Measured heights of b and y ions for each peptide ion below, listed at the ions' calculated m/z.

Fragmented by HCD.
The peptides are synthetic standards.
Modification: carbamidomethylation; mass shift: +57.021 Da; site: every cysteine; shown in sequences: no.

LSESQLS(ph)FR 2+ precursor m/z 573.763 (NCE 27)
175.119 [47] <y1>
201.123 [100] <b2>
322.187 [30] <y2>
330.166 [11] <b3>
417.198 [9] <b4>
489.186 [39] <y3>
517.221 [9] <y8²⁺>
602.270 [19] <y4>
730.328 [9] <y5>
817.360 [69] <y6>
946.403 [47] <y7>
1033.435 [55] <y8>

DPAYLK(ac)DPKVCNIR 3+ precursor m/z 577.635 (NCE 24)
213.087 [15] <b2>
284.124 [29] <b3>
395.224 [2] <y6²⁺>
443.750 [100] <y7²⁺>
447.187 [13] <b4>
501.263 [5] <y8²⁺>
560.271 [8] <b5>
562.277 [7] <y4>
586.316 [33] <y9²⁺>
642.858 [74] <y10²⁺>
661.345 [7] <y5>
724.390 [96] <y11²⁺>
730.377 [9] <b6>
759.909 [63] <y12²⁺>
845.404 [15] <b7>
886.493 [11] <y7>
1001.520 [3] <y8>

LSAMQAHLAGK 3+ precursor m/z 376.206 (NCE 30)
138.089 [2] <y3²⁺>
147.113 [26] <y1>
201.123 [26] <b2>
204.134 [50] <y2>
263.161 [6] <y5²⁺>
272.160 [2] <b3>
275.171 [50] <y3>
298.679 [3] <y6²⁺>
362.709 [13] <y7²⁺>
388.255 [47] <y4>
428.229 [57] <y8²⁺>
463.747 [29] <y9²⁺>
507.263 [16] <y10²⁺>
525.314 [58] <y5>
596.352 [100] <y6>
724.410 [78] <y7>
739.356 [9] <b7>
855.451 [48] <y8>
926.488 [3] <y9>

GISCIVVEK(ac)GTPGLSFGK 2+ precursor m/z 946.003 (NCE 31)
147.113 [3] <y1>
171.113 [9] <b2>
204.134 [11] <y2>
258.145 [3] <b3>
351.203 [15] <y3>
418.175 [13] <b4>
438.235 [27] <y4>
531.260 [14] <b5>
608.340 [5] <y6>
630.328 [5] <b6>
705.393 [100] <y7>
729.396 [4] <b7>
806.441 [16] <y8>
863.462 [40] <y9>
1033.568 [26] <y10>
1162.610 [33] <y11>
1261.679 [41] <y12>
1360.747 [31] <y13>
1473.831 [3] <y14>

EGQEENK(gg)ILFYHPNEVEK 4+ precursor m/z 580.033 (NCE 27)
147.113 [6] <y1>
276.155 [3] <y2>
315.130 [1] <b3>
358.185 [5] <y6²⁺>
375.224 [2] <y3>
425.884 [4] <y10³⁺>
426.714 [12] <y7²⁺>
444.173 [1] <b4>
465.202 [2] <b7²⁺>
508.246 [16] <y8²⁺>
544.291 [8] <y12³⁺>
581.780 [46] <y9²⁺>
618.309 [2] <y5>
625.320 [2] <y14³⁺>
638.322 [100] <y10²⁺>
668.334 [2] <y15³⁺>
687.258 [2] <b6>
694.864 [35] <y11²⁺>
715.362 [38] <y6>
724.340 [1] <b17³⁺>
730.027 [3] <y17³⁺>
815.933 [2] <y12²⁺>
852.421 [11] <y7>
872.954 [2] <y13²⁺>
929.396 [2] <b7>
1015.484 [7] <y8>
1162.553 [2] <y9>

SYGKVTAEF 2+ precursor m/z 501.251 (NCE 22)
166.086 [74] <y1>
251.103 [34] <b2>
295.129 [7] <y2>
354.190 [2] <b7²⁺>
366.166 [3] <y3>
418.711 [15] <b8²⁺>
436.219 [3] <b4>
457.735 [6] <y8²⁺>
467.214 [2] <y4>
535.287 [6] <b5>
566.282 [4] <y5>
636.335 [9] <b6>
694.377 [3] <y6>
707.372 [23] <b7>
751.398 [100] <y7>
836.415 [76] <b8>
914.462 [3] <y8>

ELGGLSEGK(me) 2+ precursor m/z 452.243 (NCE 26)
161.128 [2] <y1>
218.150 [24] <y2>
243.134 [10] <b2>
274.158 [9] <y5²⁺>
302.669 [2] <y6²⁺>
331.179 [10] <y7²⁺>
347.193 [13] <y3>
387.721 [4] <y8²⁺>
434.225 [97] <y4>
547.309 [19] <y5>
604.330 [17] <y6>
661.352 [100] <y7>
774.436 [2] <y8>

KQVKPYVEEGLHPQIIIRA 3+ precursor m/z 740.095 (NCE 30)
257.161 [6] <b2>
356.229 [24] <b3>
357.237 [6] <y6²⁺>
405.763 [21] <y7²⁺>
472.324 [6] <y4>
474.293 [14] <y8²⁺>
484.324 [17] <b4>
559.346 [6] <y10²⁺>
585.408 [4] <y5>
623.867 [5] <y11²⁺>
688.388 [4] <y12²⁺>
704.883 [26] <b12²⁺>
737.922 [6] <y13²⁺>
810.520 [82] <y7>
819.454 [5] <y14²⁺>
867.981 [100] <y15²⁺>
932.028 [22] <y16²⁺>
947.578 [17] <y8>
981.562 [23] <y17²⁺>
1117.684 [5] <y10>
1246.727 [4] <y11>
1271.699 [11] <b11>
1408.758 [4] <b12>